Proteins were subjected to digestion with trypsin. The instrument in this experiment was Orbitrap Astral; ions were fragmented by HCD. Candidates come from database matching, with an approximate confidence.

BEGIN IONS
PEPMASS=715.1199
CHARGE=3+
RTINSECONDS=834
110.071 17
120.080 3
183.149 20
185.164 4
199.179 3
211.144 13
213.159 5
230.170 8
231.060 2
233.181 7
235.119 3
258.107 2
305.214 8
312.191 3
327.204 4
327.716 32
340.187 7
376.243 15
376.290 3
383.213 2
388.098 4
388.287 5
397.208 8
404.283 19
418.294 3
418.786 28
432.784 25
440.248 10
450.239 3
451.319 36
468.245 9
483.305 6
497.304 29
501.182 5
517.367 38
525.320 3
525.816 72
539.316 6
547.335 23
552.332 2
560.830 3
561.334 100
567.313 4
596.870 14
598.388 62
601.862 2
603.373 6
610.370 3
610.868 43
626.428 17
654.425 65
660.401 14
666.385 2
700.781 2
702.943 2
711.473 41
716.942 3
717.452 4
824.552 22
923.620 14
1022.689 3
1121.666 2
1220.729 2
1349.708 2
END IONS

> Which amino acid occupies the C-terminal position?
Lysine (K)

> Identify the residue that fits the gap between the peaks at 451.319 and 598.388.
Here the gap is 147.069, a match for phenylalanine (F) with its residue mass of 147.068.

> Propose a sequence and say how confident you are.
[TMTpro]-VLHPLEGAVVIIFK[TMTpro], almost certain

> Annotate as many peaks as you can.
110.071 -> immonium H, 120.080 -> immonium F, 183.149 -> internal-PL-CO, 185.164 -> internal-VI-CO, 211.144 -> internal-PL, 213.159 -> internal-VI, 235.119 -> internal-HP, 258.107 -> internal-EGA, 305.214 -> cleaved tag, 327.204 -> internal-GAVV, 327.716 -> b3^2, 340.187 -> internal-PLE, 376.243 -> b4^2, 376.290 -> a1, 397.208 -> internal-PLEG, 404.283 -> b1, 432.784 -> b5^2, 451.319 -> y1, 468.245 -> internal-PLEGA, 497.304 -> b6^2, 517.367 -> b2, 525.816 -> b7^2, 552.332 -> b8-H2O^2, 561.334 -> b8^2, 567.313 -> internal-PLEGAV, 598.388 -> y2, 601.862 -> b9-H2O^2, 610.868 -> b9^2, 626.428 -> a3, 654.425 -> b3, 660.401 -> b10^2, 711.473 -> y3, 716.942 -> b11^2, 824.552 -> y4, 923.620 -> y5, 1022.689 -> y6, 1121.666 -> b8, 1220.729 -> b9

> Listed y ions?
y1, y2, y3, y4, y5 and y6.

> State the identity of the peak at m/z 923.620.
The peak at m/z 923.620 is the ion y5, which here means the last 5 residues (VIIFK), charge 1+.

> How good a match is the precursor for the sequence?
Theoretical m/z 715.1215; mass error -2.2 ppm.

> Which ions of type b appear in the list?
b1, b2, b3, b4, b5, b6, b7, b8, b9, b10 and b11.